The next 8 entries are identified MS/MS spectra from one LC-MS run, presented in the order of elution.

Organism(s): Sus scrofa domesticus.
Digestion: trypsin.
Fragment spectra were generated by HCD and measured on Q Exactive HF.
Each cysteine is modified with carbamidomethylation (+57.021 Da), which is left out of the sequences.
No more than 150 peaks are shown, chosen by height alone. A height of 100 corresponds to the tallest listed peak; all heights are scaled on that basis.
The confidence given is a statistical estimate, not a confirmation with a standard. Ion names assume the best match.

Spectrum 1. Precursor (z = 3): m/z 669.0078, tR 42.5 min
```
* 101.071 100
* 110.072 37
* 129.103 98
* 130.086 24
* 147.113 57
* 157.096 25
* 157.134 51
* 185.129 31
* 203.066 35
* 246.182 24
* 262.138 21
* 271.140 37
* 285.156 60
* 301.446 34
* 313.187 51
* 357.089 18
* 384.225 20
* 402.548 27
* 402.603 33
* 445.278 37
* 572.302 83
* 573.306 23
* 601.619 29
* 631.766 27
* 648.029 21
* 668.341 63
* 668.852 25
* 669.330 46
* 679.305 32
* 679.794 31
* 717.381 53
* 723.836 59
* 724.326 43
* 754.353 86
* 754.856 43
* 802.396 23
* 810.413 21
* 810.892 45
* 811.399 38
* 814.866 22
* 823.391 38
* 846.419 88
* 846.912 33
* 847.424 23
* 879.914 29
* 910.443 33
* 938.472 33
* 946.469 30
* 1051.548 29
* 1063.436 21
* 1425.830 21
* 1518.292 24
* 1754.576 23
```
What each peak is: imm(Q) = 101.07; imm(H) = 110.07; y1-H2O = 129.10; y1-NH3 = 130.09; y1 = 147.11; a2 = 157.13; b2 = 185.13; y2 = 246.18; AQA internal = 271.14; b3 = 313.19; b4 = 384.23; y4 = 445.28; y12++ = 754.35; y12++ isotope = 754.86; y13-NH3++ = 802.40; y13++ = 810.89; y13++ isotope = 811.40; y14++ = 846.42; b15++ = 879.91; y15++ = 910.44
Suggested sequence: LAQALHEMREQHDAQVK selected as M+1
Est. probability: 0.90
Calculated monoisotopic mass: 2003.0007 Da; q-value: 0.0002; Organism: Sus scrofa

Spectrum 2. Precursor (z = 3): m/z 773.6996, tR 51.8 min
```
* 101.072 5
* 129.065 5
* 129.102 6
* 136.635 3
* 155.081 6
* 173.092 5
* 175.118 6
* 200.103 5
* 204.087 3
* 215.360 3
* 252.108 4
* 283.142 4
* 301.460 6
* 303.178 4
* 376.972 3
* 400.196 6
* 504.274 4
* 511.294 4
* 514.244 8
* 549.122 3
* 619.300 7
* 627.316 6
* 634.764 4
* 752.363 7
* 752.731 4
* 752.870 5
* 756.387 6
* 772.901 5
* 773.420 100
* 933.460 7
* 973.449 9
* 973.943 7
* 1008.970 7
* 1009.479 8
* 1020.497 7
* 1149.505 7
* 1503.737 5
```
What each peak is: a2 = 101.07; b2 = 129.07; AT-H2O internal = 155.08; AT internal = 173.09; y1 = 175.12; b3 = 200.10; b4-H2O = 283.14; y4 = 504.27; y5 = 619.30; y14++ = 752.36; y14++ isotope = 752.87; y9 = 933.46; y18++ = 973.45; y18++ isotope = 973.94; y19++ = 1008.97; y19++ isotope = 1009.48; y10 = 1020.50; y14 = 1503.74
Suggested sequence: GAATAGQQEPEKESGGSIDEVTR selected as M+2
Est. probability: 0.90
Calculated monoisotopic mass: 2316.0830 Da; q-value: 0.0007; Organism: Sus scrofa

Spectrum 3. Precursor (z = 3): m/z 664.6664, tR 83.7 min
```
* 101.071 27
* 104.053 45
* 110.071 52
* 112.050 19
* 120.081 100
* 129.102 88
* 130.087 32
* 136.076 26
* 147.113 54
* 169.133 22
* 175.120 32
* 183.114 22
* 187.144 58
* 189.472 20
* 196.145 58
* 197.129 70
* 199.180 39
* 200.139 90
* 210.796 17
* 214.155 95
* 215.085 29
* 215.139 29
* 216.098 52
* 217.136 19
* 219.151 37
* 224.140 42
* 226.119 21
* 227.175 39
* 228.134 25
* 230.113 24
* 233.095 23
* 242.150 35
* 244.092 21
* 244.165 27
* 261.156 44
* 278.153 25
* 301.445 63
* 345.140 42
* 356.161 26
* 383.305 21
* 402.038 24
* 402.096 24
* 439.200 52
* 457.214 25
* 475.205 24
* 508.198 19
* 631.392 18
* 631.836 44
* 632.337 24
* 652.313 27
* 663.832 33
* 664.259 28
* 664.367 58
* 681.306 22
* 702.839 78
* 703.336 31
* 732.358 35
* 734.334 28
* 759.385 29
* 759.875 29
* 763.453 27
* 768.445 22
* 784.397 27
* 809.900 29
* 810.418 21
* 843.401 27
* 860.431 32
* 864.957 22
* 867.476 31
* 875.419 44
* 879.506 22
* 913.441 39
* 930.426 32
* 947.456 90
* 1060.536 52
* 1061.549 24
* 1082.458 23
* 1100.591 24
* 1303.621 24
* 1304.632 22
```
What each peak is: a1 = 101.07; imm(M) = 104.05; y1-H2O = 129.10; y1-NH3 = 130.09; y1 = 147.11; a2 = 214.16; b2-H2O = 224.14; b2 = 242.15; y2 = 261.16; TNE internal = 345.14; b3-NH3 = 356.16; b4-NH3 = 457.21; y11++ = 652.31; y12++ = 702.84; y12++ isotope = 703.34; y6 = 732.36; y13++ = 759.39; b7-H2O = 784.40; y14++ = 809.90; y7-NH3 = 843.40; y7 = 860.43; y15++ = 875.42; b8-H2O = 913.44; y8-NH3 = 930.43; y8 = 947.46; y9 = 1060.54; y11 = 1303.62; y11 isotope = 1304.63
Suggested sequence: QLMTLTNELSQARDENK selected as M+1
Est. probability: 0.99
Calculated monoisotopic mass: 1989.9790 Da; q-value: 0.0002

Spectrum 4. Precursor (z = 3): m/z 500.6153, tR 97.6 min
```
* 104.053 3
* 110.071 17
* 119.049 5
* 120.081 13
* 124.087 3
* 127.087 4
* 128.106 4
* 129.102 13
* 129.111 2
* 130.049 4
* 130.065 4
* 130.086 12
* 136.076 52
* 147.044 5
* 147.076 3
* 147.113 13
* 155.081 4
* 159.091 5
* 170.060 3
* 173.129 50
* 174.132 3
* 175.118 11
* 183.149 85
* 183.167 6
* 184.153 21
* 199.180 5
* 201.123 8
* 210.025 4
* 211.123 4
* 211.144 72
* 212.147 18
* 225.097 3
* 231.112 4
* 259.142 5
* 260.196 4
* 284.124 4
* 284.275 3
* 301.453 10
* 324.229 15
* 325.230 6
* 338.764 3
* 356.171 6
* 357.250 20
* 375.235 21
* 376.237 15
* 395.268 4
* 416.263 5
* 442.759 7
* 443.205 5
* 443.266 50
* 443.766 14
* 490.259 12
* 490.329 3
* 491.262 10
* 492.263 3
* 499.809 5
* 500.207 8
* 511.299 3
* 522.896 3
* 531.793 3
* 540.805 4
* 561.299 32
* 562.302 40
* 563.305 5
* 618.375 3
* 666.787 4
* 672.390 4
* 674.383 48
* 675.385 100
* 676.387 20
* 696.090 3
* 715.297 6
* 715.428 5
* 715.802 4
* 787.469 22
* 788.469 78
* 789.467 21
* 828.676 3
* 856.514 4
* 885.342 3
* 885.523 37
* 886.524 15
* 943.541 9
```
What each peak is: imm(H) = 110.07; imm(F) = 120.08; y1-H2O = 129.10; y1-NH3 = 130.09; y1 = 147.11; a2 = 173.13; a2 isotope = 174.13; b2 = 201.12; y2 = 260.20; y3 = 357.25; y10-H2O++ = 531.79; y10++ = 540.81; y6 = 672.39; y8 = 856.51; y9 = 943.54
Suggested sequence: SIAFHSAISLDPIK selected as M+1
Est. probability: 0.90
Calculated monoisotopic mass: 1497.8191 Da; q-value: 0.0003

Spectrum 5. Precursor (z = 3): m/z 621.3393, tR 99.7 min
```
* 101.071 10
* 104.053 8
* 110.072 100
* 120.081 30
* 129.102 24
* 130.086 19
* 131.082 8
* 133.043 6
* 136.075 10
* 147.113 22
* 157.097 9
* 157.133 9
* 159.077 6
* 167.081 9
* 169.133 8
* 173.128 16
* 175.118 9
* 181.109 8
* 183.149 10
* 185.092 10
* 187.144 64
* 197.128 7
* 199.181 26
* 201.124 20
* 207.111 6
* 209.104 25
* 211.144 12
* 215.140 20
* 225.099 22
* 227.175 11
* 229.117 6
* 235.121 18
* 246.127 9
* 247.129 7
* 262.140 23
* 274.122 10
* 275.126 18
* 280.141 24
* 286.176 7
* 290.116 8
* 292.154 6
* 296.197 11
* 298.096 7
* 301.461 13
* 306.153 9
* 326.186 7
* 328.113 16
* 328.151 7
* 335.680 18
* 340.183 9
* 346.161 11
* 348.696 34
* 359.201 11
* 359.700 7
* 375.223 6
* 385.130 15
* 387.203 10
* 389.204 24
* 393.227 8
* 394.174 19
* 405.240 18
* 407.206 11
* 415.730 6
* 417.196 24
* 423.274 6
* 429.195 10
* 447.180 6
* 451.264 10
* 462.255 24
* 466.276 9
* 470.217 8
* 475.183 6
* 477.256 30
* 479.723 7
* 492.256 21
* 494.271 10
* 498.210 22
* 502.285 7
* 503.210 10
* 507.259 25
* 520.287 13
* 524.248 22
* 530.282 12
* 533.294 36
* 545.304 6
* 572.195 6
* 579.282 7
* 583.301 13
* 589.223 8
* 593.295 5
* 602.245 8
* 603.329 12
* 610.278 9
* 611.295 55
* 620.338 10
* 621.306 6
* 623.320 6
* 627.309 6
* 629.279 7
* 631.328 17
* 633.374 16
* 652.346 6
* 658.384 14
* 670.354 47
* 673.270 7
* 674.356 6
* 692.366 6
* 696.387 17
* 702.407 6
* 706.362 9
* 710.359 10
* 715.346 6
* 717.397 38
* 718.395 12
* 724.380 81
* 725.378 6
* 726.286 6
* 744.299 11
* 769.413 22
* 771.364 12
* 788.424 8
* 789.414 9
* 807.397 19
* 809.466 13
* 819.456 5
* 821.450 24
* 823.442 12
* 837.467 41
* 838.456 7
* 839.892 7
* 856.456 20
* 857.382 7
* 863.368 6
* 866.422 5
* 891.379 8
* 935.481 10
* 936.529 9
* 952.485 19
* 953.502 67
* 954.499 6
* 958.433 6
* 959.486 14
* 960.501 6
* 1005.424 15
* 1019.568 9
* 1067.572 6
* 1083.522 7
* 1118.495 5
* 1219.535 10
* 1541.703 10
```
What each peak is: imm(Q) = 101.07; imm(H) = 110.07; y1-H2O = 129.10; y1-NH3 = 130.09; imm(C(cam)) = 133.04; y1 = 147.11; y6++ = 359.20; y6++ isotope = 359.70; y3 = 394.17; b8++ = 415.73; y8++ = 451.26; b5 = 492.26; y4 = 507.26; y6 = 717.40; y6 isotope = 718.40; y7 = 788.42; y15++ = 837.47; b9 = 959.49
Suggested sequence: VSPHAPLQELAPIICSK selected as M+2
Est. probability: 0.99
Calculated monoisotopic mass: 1858.9975 Da; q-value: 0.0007

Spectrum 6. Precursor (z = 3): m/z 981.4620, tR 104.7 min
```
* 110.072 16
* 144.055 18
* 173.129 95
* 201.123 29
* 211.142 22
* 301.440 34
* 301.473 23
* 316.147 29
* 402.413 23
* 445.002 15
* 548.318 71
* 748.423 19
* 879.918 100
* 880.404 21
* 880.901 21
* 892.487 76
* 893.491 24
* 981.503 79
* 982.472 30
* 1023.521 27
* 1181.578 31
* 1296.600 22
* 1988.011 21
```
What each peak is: imm(H) = 110.07; a2 = 173.13; b2 = 201.12; IP internal = 211.14; b3 = 316.15; y4 = 548.32; y6 = 748.42; b16++ = 880.40; b16++ isotope = 880.90; y8 = 892.49; y8 isotope = 893.49; y9 = 1023.52; y11 = 1181.58; y12 = 1296.60
Suggested sequence: SLDSTDTYPQHAQSLDGTMGSSIPLYR selected as M+2
Est. probability: 0.90
Calculated monoisotopic mass: 2939.3607 Da; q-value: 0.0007

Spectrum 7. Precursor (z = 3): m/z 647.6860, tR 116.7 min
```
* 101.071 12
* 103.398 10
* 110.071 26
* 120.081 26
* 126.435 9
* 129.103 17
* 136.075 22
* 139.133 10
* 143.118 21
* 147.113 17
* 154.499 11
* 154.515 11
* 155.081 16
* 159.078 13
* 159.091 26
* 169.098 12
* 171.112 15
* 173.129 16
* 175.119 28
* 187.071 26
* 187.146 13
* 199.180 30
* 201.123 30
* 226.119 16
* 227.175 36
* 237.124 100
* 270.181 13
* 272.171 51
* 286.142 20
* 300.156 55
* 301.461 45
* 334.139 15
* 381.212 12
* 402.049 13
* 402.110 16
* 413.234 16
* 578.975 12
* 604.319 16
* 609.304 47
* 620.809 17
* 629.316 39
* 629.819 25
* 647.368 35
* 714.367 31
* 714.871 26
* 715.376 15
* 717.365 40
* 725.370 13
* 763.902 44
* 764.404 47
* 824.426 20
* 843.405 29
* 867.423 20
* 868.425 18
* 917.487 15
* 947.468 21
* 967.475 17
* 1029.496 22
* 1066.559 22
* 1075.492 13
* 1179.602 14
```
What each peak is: imm(F) = 120.08; a2 = 159.08; y1 = 175.12; b2 = 187.07; LVG internal = 270.18; y2 = 272.17; b3 = 300.16; b4 = 413.23; y11-NH3++ = 620.81; y11++ = 629.32; y11++ isotope = 629.82; y13++ = 714.37; y13++ isotope = 714.87; y13++ 2nd isotope = 715.38; y14++ = 763.90; y14++ isotope = 764.40
Suggested sequence: DALLVGIPTGSNPFREPR selected as M+2
Est. probability: 0.90
Calculated monoisotopic mass: 1938.0323 Da; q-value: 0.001

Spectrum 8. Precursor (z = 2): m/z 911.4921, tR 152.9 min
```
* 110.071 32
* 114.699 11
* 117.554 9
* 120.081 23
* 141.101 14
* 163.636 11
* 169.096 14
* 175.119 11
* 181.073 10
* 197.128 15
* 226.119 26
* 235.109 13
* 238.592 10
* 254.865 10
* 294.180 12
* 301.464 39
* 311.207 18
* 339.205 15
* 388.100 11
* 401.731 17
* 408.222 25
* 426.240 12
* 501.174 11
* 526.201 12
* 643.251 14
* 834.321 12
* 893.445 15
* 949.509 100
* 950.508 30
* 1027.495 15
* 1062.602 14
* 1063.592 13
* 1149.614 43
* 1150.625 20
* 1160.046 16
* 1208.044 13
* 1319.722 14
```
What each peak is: imm(F) = 120.08; y1 = 175.12; PAG internal = 226.12; b2 = 235.11; PAGI internal = 339.21; y9 = 949.51; y9 isotope = 950.51; y10 = 1062.60; y11 = 1149.61; y11 isotope = 1150.63; y13 = 1319.72
Suggested sequence: FSVPAGISLPSFGTLTAR selected as M+1
Est. probability: 0.90
Calculated monoisotopic mass: 1819.9832 Da; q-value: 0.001